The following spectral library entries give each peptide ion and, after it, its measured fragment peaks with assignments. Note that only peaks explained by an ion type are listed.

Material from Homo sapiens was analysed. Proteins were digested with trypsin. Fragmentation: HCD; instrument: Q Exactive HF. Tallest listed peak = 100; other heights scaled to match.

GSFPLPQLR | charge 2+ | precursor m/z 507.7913
```
86.097 <18> (imm L/I)
120.081 <100> (imm F)
175.119 <6> (y1)
183.149 <26> (internal PL-CO)
211.144 <9> (internal PL)
217.134 <2> (internal FP-CO)
226.118 <5> (internal PQ)
245.128 <2> (internal FP)
257.161 <9> (y4 2+)
274.119 <6> (b3-H2O)
339.203 <2> (internal LPQ)
362.231 <4> (y6 2+)
435.767 <2> (y7 2+)
496.289 <6> (y4-NH3)
513.314 <50> (y4)
626.396 <8> (y5)
706.425 <1> (y6-NH3)
723.451 <46> (y6)
```
Conf.: 99%

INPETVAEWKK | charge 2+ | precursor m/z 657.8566
```
102.055 <28> (imm E)
129.102 <93> (y1-H2O)
130.086 <28> (y1-NH3)
147.113 <42> (y1)
159.092 <16> (imm W)
200.139 <15> (a2)
211.108 <27> (b2-NH3)
228.134 <48> (b2)
275.207 <18> (y2)
308.161 <8> (b3-NH3)
310.140 <15> (internal PET-H2O)
328.152 <22> (internal PET)
461.288 <28> (y3)
515.264 <14> (internal AEWK)
535.287 <22> (y9-H2O 2+)
544.293 <100> (y9 2+)
590.325 <11> (y4)
601.313 <8> (y10 2+)
627.296 <21> (internal PETVAE)
649.349 <12> (p-NH3 2+)
661.368 <33> (y5)
760.438 <18> (y6)
861.482 <58> (y7)
990.520 <19> (y8)
1087.578 <82> (y9)
```
Conf.: 99%

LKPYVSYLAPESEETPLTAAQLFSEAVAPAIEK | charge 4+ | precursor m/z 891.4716
```
258.145 <9> (y2-H2O)
261.123 <9> (internal PY)
276.155 <13> (y2)
282.181 <8> (internal LAP)
288.119 <8> (internal SEA)
294.181 <9> (internal TPL-H2O)
312.192 <8> (internal TPL)
314.134 <8> (internal PES)
360.191 <12> (internal PYV)
364.186 <5> (internal SYL)
383.229 <7> (internal PLTA)
389.241 <11> (y3)
411.224 <13> (internal LAPE)
443.176 <7> (internal PESE)
454.267 <8> (internal PLTAA)
460.278 <5> (y4)
557.330 <100> (y5)
572.220 <13> (internal PESEE)
582.326 <18> (internal PLTAAQ)
628.366 <69> (y6)
673.267 <17> (internal PESEET)
723.371 <13> (internal PYVSYL)
727.434 <55> (y7)
739.384 <5> (b13 2+)
798.473 <45> (y8)
851.467 <10> (b7)
927.514 <24> (y9)
964.552 <16> (b8)
1001.014 <5> (b18-H2O 2+)
1001.518 <8> (b18-H2O 2+ isotope)
1014.546 <49> (y10)
1035.588 <49> (b9)
1037.030 <5> (b19-NH3 2+)
1143.596 <6> (y11-H2O)
1145.079 <7> (b21 2+)
1161.615 <35> (y11)
1261.686 <6> (b11)
1274.693 <8> (y12)
1707.861 <10> (b15)
1708.861 <12> (b15 isotope)
```
Conf.: 99%